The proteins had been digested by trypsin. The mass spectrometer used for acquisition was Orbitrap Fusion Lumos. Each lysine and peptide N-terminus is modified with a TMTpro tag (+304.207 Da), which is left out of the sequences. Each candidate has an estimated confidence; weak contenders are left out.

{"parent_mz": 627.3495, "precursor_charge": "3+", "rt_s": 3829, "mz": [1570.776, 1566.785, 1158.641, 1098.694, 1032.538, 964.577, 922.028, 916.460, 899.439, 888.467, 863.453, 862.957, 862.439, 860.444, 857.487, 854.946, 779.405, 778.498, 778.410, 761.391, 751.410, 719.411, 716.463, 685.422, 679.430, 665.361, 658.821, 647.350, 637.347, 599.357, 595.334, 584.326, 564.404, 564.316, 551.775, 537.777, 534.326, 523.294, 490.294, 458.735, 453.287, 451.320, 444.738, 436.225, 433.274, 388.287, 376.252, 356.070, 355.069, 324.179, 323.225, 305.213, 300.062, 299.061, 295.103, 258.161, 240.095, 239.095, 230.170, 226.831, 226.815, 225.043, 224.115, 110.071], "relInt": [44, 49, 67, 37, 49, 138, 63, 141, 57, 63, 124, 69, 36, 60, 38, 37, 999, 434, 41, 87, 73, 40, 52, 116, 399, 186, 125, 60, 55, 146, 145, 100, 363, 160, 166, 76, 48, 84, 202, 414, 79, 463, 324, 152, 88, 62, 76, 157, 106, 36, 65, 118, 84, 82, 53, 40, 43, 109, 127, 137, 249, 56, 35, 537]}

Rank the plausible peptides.
GAMTNHWVDIK
Assignment confidence: very high

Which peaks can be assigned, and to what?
{"imm(H)": 110.071, "whole tag": 305.213, "b2": 433.274, "y1": 451.320, "b6++": 458.735, "b7++": 551.775, "b3": 564.316, "y2": 564.404, "b4-H2O": 647.350, "b9++": 658.821, "b4": 665.361, "y3": 679.430, "a5": 751.410, "b5-H2O": 761.391, "y4": 778.498, "b5": 779.405, "a6": 888.467, "b6-NH3": 899.439, "b6": 916.460, "y5": 964.577}